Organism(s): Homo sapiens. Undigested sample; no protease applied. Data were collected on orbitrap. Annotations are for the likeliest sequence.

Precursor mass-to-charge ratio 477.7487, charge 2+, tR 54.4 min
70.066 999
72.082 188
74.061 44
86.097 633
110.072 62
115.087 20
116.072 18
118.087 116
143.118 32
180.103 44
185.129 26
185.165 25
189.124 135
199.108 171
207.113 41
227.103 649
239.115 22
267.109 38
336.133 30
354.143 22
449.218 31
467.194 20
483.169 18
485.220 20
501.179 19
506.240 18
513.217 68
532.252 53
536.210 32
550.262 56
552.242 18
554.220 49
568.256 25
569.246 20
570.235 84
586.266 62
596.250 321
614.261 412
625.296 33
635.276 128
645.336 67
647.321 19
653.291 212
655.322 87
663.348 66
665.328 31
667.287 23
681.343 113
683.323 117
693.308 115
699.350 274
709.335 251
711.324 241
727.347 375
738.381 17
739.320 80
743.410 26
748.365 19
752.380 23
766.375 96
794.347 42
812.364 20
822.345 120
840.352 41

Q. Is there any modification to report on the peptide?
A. Negative.

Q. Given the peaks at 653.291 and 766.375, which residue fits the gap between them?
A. Here the gap is 113.084, a match for leucine or isoleucine (L/I) with its residue mass of 113.084.

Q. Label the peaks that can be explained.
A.
y1: 118.087
y2: 189.124
b2: 267.109
b4: 467.194
b5: 554.220
b6: 653.291
b7: 766.375
b5-H2O: 536.210
b6-H2O: 635.276
b7-H2O: 748.365
a2: 239.115
a6: 625.296
a7: 738.381
imm(V): 72.082
imm(L/I): 86.097
imm(H): 110.072

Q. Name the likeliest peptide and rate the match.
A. HEAESVLAV 0.99

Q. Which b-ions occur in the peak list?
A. b2, b4, b5, b6 and b7.

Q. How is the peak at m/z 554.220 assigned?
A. The peak at m/z 554.220 is the ion b5, which here means the first 5 residues (HEAES), charge 1+.

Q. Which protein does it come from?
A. Unconventional myosin-Ib (MYO1B, O43795), residues 266 to 274.

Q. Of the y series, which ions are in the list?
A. y1 and y2.